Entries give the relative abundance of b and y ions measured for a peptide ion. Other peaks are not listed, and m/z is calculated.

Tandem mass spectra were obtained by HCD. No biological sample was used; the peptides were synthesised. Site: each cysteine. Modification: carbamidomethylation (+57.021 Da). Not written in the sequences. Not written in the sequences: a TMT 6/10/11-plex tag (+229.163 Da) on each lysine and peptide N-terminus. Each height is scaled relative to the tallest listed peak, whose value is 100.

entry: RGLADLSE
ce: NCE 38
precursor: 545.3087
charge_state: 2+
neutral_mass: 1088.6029
mz_array: [148.060, 235.092, 314.211, 371.724, 386.271, 428.266, 471.782, 627.414, 742.441, 855.525]
intensity_array: [7, 12, 2, 100, 2, 8, 10, 1, 13, 3]
label: ["y1", "y2", "b4++", "b5++", "b1", "b6++", "b7++", "b4", "b5", "b6"]

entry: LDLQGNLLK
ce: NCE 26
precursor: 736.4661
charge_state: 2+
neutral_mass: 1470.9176
mz_array: [343.254, 376.276, 458.281, 489.360, 571.365, 602.444, 699.424, 716.487, 756.445, 773.508, 870.488, 901.567, 983.572, 1014.651, 1096.656, 1129.678]
intensity_array: [36, 68, 100, 29, 31, 14, 39, 10, 10, 50, 17, 28, 25, 67, 35, 31]
label: ["b1", "y1", "b2", "y2", "b3", "y3", "b4", "y4", "b5", "y5", "b6", "y6", "b7", "y7", "b8", "y8"]

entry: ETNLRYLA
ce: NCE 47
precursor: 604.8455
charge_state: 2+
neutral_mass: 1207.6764
mz_array: [203.139, 359.213, 422.248, 460.260, 522.303, 574.303, 635.388, 687.387, 749.430, 850.478]
intensity_array: [9, 36, 25, 41, 8, 100, 4, 35, 4, 14]
label: ["y2", "b1", "b5++", "b2", "y4", "b3", "y5", "b4", "y6", "y7"]